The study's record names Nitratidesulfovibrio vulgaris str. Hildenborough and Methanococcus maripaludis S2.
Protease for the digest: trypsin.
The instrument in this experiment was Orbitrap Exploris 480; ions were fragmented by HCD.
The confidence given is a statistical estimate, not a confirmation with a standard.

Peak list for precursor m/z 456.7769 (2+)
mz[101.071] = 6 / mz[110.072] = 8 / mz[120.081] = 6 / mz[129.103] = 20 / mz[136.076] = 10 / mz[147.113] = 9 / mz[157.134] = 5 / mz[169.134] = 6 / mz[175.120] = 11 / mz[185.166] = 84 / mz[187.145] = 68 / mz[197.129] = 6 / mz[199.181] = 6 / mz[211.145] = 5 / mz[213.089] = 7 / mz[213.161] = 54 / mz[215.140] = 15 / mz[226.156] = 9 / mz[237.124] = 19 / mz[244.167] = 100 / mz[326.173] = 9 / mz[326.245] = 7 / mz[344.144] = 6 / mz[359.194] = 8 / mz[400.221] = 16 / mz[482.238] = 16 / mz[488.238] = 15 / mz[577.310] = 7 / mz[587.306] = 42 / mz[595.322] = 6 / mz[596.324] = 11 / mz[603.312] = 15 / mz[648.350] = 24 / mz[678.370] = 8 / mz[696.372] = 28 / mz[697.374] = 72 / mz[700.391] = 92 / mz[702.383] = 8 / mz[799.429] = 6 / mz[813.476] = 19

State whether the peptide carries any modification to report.
No, none.

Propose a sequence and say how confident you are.
VLIVEDPK
Posterior probability: 0.99

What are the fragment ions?
147.113 (y1) | 244.167 (y2) | 359.194 (y3) | 488.238 (y4) | 587.306 (y5) | 700.391 (y6) | 813.476 (y7) | 213.161 (b2) | 326.245 (b3) | 129.103 (y1-H2O) | 226.156 (y2-H2O) | 185.166 (a2) | 213.089 (int. DP) | 344.144 (int. VED)

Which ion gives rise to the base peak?
The peak at m/z 244.167 belongs to y2, i.e. the last 2 residues (PK), charge 1+.